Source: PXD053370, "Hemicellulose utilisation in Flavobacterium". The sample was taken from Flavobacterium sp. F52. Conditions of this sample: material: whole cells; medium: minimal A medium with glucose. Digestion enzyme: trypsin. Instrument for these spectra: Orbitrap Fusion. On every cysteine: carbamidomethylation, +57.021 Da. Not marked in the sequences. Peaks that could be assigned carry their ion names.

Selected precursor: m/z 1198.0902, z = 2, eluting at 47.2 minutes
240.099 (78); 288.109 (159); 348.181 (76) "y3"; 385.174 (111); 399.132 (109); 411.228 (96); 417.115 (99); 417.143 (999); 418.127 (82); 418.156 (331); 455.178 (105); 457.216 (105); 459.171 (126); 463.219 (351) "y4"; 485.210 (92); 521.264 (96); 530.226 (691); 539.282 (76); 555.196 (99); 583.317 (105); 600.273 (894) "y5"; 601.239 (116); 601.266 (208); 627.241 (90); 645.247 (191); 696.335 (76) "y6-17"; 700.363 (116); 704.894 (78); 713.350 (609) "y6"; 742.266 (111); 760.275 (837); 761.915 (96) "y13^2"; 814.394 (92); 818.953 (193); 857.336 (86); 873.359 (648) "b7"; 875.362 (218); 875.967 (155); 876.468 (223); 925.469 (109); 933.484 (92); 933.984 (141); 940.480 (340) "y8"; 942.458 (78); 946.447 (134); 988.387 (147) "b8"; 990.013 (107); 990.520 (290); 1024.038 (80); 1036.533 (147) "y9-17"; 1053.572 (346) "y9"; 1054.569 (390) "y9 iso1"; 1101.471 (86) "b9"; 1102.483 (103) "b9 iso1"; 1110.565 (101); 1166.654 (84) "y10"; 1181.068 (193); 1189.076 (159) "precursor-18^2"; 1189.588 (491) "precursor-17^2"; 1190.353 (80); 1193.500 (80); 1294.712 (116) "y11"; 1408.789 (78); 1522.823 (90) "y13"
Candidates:
1) [Acetyl]-MEQIDDVDLQLLNILHDNSK	0.99
Calculated monoisotopic mass: 2394.1737 Da
Bond coverage: 10 of 19
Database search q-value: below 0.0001
Measured neutral mass: 2394.166 Da